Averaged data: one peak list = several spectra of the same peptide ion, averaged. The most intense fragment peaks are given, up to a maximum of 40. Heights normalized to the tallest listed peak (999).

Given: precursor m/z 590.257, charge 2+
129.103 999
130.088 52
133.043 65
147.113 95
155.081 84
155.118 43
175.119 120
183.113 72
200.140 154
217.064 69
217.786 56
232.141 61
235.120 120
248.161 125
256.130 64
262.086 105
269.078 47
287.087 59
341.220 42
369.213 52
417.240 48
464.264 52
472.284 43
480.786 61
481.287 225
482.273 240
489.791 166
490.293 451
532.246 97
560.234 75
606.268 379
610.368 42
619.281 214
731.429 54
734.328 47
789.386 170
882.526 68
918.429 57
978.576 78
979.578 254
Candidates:
* M[+15.9949]NEGLSGGGEGR (very strong)
Molecular formula: C44H74N16O20S
Calculated mass: 1178.4986 Da
Share of listed intensity explained: 16%
Bond coverage: 6 of 11
Stretches of unproven order: M1-N2, G4-L5, G7-E10
Fragment ions: 175.12 y1 +R, 232.14 y2 +G, 532.25 y6, 619.28 y7 +S, 789.39 y9 +GL, 918.43 y10 +E, 262.09 b2 +M[+15.9949]N

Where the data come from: The biological source of the sample is Escherichia coli. Fragmentation type: HCD.